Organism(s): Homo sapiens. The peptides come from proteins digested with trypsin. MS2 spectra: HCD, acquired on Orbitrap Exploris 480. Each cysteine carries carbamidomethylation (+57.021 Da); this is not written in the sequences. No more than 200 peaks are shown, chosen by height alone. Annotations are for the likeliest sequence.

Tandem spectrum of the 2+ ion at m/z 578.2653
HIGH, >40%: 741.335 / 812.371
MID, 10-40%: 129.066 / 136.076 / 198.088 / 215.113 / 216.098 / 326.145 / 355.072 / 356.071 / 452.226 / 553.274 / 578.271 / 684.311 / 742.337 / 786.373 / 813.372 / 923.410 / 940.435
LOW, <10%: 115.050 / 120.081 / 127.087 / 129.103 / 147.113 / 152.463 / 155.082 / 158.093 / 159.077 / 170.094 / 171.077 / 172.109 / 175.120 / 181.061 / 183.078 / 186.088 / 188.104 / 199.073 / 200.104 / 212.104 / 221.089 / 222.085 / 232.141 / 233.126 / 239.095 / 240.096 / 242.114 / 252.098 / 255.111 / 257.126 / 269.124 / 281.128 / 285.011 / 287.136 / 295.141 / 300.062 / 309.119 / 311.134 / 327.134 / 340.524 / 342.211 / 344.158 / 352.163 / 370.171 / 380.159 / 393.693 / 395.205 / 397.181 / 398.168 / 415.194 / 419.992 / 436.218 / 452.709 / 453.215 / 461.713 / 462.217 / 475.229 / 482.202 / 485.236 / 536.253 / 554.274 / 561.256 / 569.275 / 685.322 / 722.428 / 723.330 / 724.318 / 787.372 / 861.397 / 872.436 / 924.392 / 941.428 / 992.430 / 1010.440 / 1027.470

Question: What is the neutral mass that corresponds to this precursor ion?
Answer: 1154.516 Da, where the mass equals 2 times (m/z − 1.00728).

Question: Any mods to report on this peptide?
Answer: No, there is none to report.

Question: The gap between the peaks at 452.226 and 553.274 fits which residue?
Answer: Gap of 101.048 observed, consistent with residue mass 101.048 for threonine (T).

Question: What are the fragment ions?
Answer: y1 = 175.120, y2 = 232.141, y3 = 395.205, y4 = 452.226, y5 = 553.274, y6 = 684.311, y7 = 741.335, y8 = 812.371, y9 = 940.435, y10 = 1027.470, b2 = 129.066, b3 = 216.098, b4 = 344.158, b5 = 415.194, b10 = 924.392, y1-NH3 = 158.093, y2-NH3 = 215.113, y5-NH3 = 536.253, y7-H2O = 723.330, y7-NH3 = 724.318, y9-NH3 = 923.410, y9-H2O++ = 461.713, y10-NH3 = 1010.440, b3-H2O = 198.088, b4-H2O = 326.145, b4-NH3 = 327.134, b5-H2O = 397.181, b5-NH3 = 398.168, a3 = 188.104, internal-AS = 159.077, internal-QA-CO = 172.109, internal-QA = 200.104, internal-QAG = 257.126, internal-ASQ-H2O = 269.124, internal-ASQ = 287.136, imm Y = 136.076, y9-H2O++ isotope = 462.217, y5 isotope = 554.274, y7 isotope = 742.337, y8 isotope = 813.372

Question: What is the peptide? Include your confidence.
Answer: GASQAGMTGYGR - near certain, 99%

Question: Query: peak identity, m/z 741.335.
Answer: Peak m/z 741.335 -> y7: the last 7 residues (GMTGYGR), charge 1+.

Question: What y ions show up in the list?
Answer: y1, y2, y3, y4, y5, y6, y7, y8, y9 and y10.

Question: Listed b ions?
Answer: b2, b3, b4, b5 and b10.